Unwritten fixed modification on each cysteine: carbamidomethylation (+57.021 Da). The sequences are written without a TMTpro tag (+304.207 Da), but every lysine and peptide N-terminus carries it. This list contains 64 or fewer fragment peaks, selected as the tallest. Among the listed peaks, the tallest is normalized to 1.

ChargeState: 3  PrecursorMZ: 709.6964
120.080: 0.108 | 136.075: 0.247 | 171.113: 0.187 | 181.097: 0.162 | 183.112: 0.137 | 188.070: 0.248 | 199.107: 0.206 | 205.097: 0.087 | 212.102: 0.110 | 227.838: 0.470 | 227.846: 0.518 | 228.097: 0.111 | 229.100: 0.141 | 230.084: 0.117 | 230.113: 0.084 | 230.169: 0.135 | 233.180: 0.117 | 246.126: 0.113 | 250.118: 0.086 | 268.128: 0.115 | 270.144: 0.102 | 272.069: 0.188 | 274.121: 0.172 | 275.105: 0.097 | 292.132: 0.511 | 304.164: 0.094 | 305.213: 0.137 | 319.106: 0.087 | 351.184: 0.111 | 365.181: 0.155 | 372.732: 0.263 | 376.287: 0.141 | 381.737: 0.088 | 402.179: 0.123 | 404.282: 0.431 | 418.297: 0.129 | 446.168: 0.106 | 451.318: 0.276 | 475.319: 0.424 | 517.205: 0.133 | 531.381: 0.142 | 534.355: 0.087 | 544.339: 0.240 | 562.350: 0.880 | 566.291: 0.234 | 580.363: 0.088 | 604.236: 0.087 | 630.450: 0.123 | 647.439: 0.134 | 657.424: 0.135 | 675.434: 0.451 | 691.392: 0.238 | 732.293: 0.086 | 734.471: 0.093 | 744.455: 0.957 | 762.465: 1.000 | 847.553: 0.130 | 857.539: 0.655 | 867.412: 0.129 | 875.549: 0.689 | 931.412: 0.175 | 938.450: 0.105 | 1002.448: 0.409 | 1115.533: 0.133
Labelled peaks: y2 +CL 292.132; b1 +V 404.282; b2 +A 475.319; b3 +S 562.350; b4 +I 675.434; b5 +S 762.465; b6 +L 875.549; y2-H2O 274.121; y3-H2O 402.179; b3-H2O 544.339; b4-H2O 657.424; b5-H2O 744.455; b6-H2O 857.539; a1 376.287; a3 534.355; a4 647.439; a5 734.471; a6 847.553; int. PT-CO 171.113; int. PT-H2O 181.097; int. PT 199.107; int. TQ-H2O 212.102; int. TQ 230.113; int. SCA 319.106; int. PTSC 446.168; int. PTSCA 517.205; int. PTSCAS 604.236; tag ion 305.213
Rank 1: VASISLPTSCASAGTQCL
Confidence: 0.90
PTMs: only the fixed ones; Mass error: +0.1 ppm; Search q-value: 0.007; Precursor neutral mass: 2126.067 Da; Specificity: one end was not made by the enzyme

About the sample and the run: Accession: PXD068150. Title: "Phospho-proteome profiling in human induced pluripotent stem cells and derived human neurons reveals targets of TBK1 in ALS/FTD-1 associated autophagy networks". The biological material was derived from Homo sapiens. Enzyme: trypsin. Fragment ions were generated by HCD.